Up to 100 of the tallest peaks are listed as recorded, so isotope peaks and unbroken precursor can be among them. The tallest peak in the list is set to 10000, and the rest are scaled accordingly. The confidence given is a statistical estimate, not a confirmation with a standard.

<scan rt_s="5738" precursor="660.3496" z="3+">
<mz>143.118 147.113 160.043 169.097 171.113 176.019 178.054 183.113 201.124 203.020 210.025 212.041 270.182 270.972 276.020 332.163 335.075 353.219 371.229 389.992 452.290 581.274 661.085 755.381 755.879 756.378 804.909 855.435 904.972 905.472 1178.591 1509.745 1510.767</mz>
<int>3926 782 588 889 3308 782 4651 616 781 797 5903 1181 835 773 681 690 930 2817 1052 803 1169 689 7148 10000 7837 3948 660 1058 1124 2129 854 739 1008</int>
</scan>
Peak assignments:
  147.113 y1
  1178.591 y10
  1509.745 y13
  755.381 y13++
  804.909 y14++
  855.435 y15++
  904.972 y16++
  171.113 b2
  270.182 b3
  371.229 b4
  353.219 b4-H2O
  452.290 b5-H2O
  143.118 a2
  169.097 PA internal
  183.113 VT-H2O internal
  201.124 VT internal
  332.163 PAY internal
  755.879 y13++ M+1
  756.378 y13++ M+2
  905.472 y16++ M+1
Peptide matches:
1) AVVTVPAYFNDAQRQATK, 0.90
PTMs: none; Chemical formula: C88H139N25O27; Matched intensity: 64%; Neutral mass: 1978.027 Da

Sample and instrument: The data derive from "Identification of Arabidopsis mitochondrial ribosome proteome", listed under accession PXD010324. The sample was obtained from Arabidopsis thaliana. The study defines the protein composition of the Arabidopsis mitochondrial ribosome. Mitoribosomes were immunopurified from flower mitochondria of an rPPR1-HA line under different KCl concentrations, in triplicate. Monosomes from wild-type cell-culture mitochondria were also separated on sucrose gradients. The sample: material: purified mitochondria from flowers; dose: 100 mM KCl. enzyme=trypsin. Measurements were performed with Q Exactive as the instrument.